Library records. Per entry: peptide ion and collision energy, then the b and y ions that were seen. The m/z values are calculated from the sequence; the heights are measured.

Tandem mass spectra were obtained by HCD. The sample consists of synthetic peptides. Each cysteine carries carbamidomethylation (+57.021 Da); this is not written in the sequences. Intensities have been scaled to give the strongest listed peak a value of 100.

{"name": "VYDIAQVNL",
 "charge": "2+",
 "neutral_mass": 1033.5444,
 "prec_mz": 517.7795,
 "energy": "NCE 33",
 "mz_array": [378.1660,132.1019,246.1448,690.3457,562.2871,263.1390,491.2500,345.2133,789.4141],
 "intensity_array": [100.00,67.63,36.23,26.03,23.25,23.00,22.84,10.96,10.89],
 "assignment": ["b3","y1","y2","b6","b5","b2","b4","y3","b7"]}

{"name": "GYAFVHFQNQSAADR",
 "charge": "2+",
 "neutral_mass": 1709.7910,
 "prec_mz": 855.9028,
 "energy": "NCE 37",
 "mz_array": [292.1292,1036.4806,221.0921,1173.5396,889.4122,175.1190,587.2734,761.3536,1272.6080,647.3107,519.2521,439.1976,675.3250,432.2201,361.1830,1419.6764,290.1459,822.3933,538.2660,710.3419,636.8076,1064.4949,950.4519,1490.7135,745.8604,640.2964,1536.6866,518.7440],
 "intensity_array": [100.00,79.39,69.97,66.70,44.87,42.75,26.27,22.71,16.92,14.95,13.64,12.42,10.29,6.96,5.20,4.93,4.35,4.08,2.99,1.96,1.86,1.61,1.60,1.41,1.24,1.06,0.59,0.53],
 "assignment": ["b3","y9","b2","y10","y8","y1","y10++","y7","y11","y6","y5","b4","b6","y4","y3","y12","y2","b7","b5","y12++","y11++","b9","b8","y13","y13++","b11++","b14","y9++"]}

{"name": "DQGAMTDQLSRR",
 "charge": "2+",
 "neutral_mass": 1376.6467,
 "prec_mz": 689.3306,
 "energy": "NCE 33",
 "mz_array": [631.8171,175.1190,659.3947,301.1143,372.1514,244.0928,567.7878,1203.5422,1134.5684,1006.5098,503.7585,875.4694,719.2665,503.1919,539.2771,331.2201],
 "intensity_array": [100.00,15.22,14.69,12.32,9.78,9.27,7.87,5.63,3.48,2.80,2.67,2.66,2.35,2.20,2.05,1.55],
 "assignment": ["y11++","y1","y5","b3","b4","b2","y10++","b11","y10","y8","y8++","y7","b7","b5","y9++","y2"]}

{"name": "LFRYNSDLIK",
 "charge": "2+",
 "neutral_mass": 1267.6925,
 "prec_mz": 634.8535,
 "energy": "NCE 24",
 "mz_array": [1009.5101,1122.5942,896.4261,147.1128,260.1969,373.2809,505.2587,448.7167,578.3115,852.4462,580.3242,1008.5472,417.2609],
 "intensity_array": [100.00,93.60,85.55,82.08,38.18,31.57,22.56,21.62,9.86,6.67,5.55,5.21,4.13],
 "assignment": ["b8","b9","b7","y1","y2","y3","b8++","b7++","y9++","y7","b4","y8","b3"]}

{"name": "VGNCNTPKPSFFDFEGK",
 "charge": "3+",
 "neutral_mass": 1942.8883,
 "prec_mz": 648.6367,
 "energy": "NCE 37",
 "mz_array": [204.1343,1073.4939,480.2453,595.2722,157.0972,1298.6416,147.1128,333.1768,742.3406,976.4411,271.1401,889.4091,1055.4939,922.9172,1201.5887,837.3851,537.2505,649.8244,1202.5623,1399.6892,431.1707,700.3483,894.4065,757.3698,601.2980],
 "intensity_array": [100.00,88.48,54.49,44.09,33.62,30.47,29.42,26.88,24.79,16.69,13.85,12.65,12.51,11.49,7.63,7.54,7.20,6.73,5.60,4.22,4.04,4.02,3.87,3.81,2.81],
 "assignment": ["y2","y9","y4","y5","b2","y11","y1","y3","y6","y8","b3","y7","b10","y16++","y10","y14++","y9++","y11++","b11","y12","b4","y12++","y15++","y13++","y10++"]}

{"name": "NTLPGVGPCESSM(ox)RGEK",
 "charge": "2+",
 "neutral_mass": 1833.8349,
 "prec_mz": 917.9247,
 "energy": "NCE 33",
 "mz_array": [753.8374,1506.6675,216.0979,1253.5249,627.2661,329.1819,810.3774,810.3795,705.3110,1196.5034,676.8003,598.7554],
 "intensity_array": [100.00,51.37,48.63,35.77,18.81,17.70,15.03,15.03,11.57,11.53,7.85,7.07],
 "assignment": ["y14++","y14","b2","y11","y11++","b3","y7","y15++","y13++","y10","y12++","y10++"]}

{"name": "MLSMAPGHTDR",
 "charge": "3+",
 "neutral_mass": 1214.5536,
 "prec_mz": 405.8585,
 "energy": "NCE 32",
 "mz_array": [682.3267,341.6670,753.3638,585.2739,175.1190,377.1855,264.6299,391.1936,528.2525,293.1406,245.1318,884.4043,971.4363,332.1638,486.2218,290.1459,542.7639],
 "intensity_array": [100.00,86.82,30.76,28.25,23.13,21.45,18.30,15.36,11.72,11.61,10.08,5.15,3.96,3.78,3.71,2.19,1.89],
 "assignment": ["y6","y6++","y7","y5","y1","y7++","y4++","y3","y4","y5++","b2","y8","y9","b3","y9++","y2","y10++"]}

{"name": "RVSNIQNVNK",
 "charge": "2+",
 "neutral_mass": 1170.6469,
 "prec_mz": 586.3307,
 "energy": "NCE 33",
 "mz_array": [812.4373,261.1557,911.5057,698.3944,1025.5487,570.3358,457.2518,147.1128,406.7223,360.2242,456.2565,349.7008,474.2671,285.6715,343.2088,715.4097,602.3256,256.1768],
 "intensity_array": [100.00,65.14,62.26,60.94,40.55,39.16,35.69,31.35,16.46,12.24,11.40,9.12,8.31,7.86,5.35,5.14,4.47,4.30],
 "assignment": ["b7","y2","b8","b6","b9","b5","b4","y1","b7++","y3","b8++","b6++","y4","b5++","b3","y6","y5","b2"]}

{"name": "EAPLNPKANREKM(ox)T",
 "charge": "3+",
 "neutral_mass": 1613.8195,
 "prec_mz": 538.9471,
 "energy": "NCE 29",
 "mz_array": [707.8772,545.7873,602.8088,659.3508,201.0870,267.1009,497.2609,865.4196,1090.5674,743.3958,748.3879,120.0655,433.2134,411.2294,395.1959,794.3825,993.5146,610.8228,298.1397,1204.6102,397.6949],
 "intensity_array": [100.00,66.71,44.99,22.59,13.44,5.08,4.87,4.37,4.34,4.18,2.82,2.62,2.14,1.73,1.20,1.11,0.97,0.83,0.73,0.62,0.40],
 "assignment": ["y12++","y9++","y10++","y11++","b2","y2","y8++","y7","y9","y13++","b13++","y1","y7++","b8++","y3","y6","y8","b11++","b3","y10","y6++"]}